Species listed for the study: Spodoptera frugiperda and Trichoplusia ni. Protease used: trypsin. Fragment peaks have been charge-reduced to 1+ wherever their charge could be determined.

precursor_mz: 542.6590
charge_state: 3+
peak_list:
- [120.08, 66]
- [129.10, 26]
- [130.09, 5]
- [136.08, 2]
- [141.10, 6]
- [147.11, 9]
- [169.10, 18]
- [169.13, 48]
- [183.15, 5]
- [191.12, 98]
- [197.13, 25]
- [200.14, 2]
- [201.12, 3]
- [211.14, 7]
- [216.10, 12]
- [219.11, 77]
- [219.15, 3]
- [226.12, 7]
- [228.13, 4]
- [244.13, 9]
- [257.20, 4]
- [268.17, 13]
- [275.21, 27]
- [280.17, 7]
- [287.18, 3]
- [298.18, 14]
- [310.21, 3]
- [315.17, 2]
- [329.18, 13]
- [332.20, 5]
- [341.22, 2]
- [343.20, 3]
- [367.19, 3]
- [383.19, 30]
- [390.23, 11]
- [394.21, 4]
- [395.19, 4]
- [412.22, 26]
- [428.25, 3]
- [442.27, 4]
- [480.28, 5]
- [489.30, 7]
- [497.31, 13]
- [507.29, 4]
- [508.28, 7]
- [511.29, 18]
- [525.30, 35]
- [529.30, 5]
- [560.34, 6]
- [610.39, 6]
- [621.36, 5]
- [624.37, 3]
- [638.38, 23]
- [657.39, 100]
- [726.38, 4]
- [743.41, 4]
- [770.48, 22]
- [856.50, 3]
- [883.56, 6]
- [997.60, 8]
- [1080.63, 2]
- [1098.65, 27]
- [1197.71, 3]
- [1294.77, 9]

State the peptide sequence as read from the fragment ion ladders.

The precursor has m/z 542.6590 and charge 3+, which gives a neutral mass of 1624.955 Da.

y series read C-terminus first; origin at water plus a proton (19.018):
y1 147.11: +128.09 = K
y2 275.21: +128.10 = K
y3 390.23: +115.02 = D
y4 489.30: +99.07 = V
y5 560.34: +71.04 = A
y6 657.39: +97.05 = P
y7 770.48: +113.09 = L/I
y8 883.56: +113.08 = L/I
y9 997.60: +114.04 = N
y10 1098.65: +101.05 = T
y11 1197.71: +99.06 = V
y12 1294.77: +97.06 = P
Final y -> MH+: 331.19 = an unresolved gap

b series from the N-terminal end, starting value H+ (1.007):
b2 219.11: +218.10 = a gap (could be A + F, in either order)
b3 332.20: +113.09 = L/I
b(n) 743.41: +411.21 = an unresolved gap
b(n) 856.50: +113.09 = L/I

From these steps alone: <218.10>LPVTNLLPAVDKK. Any L could be I.

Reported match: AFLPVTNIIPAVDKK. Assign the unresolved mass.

- AF: calculated 218.106, observed 218.10
The whole peptide comes to 1624.955 Da, against 1624.955 measured.

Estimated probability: 99%
Peak identities:
ion	m/z
imm(F)	120.08
y1-H2O	129.10
y1-NH3	130.09
PA-CO internal	141.10
y1	147.11
PA internal	169.10
PV-CO internal	169.13
LP-CO internal	183.15
a2	191.12
PV internal	197.13
NI-CO internal	200.14
VT internal	201.12
LP internal	211.14
TN internal	216.10
b2	219.11
NI internal	228.13
DK internal	244.13
y2-H2O	257.20
PAV internal	268.17
y2	275.21
PVT-H2O internal	280.17
PVT internal	298.18
LPV internal	310.21
VTN internal	315.17
TNI internal	329.18
b3	332.20
NII internal	341.22
VDK internal	343.20
PAVD internal	383.19
y3	390.23
PVTN internal	412.22
VTNI internal	428.25
TNII internal	442.27
y4	489.30
PAVDK internal	511.29
PVTNI internal	525.30
y5	560.34
PVTNII internal	638.38
y6	657.39
b7-NH3	726.38
b7	743.41
y7	770.48
b8	856.50
y8	883.56
y9	997.60
y10-H2O	1080.63
y10	1098.65
y11	1197.71
y12	1294.77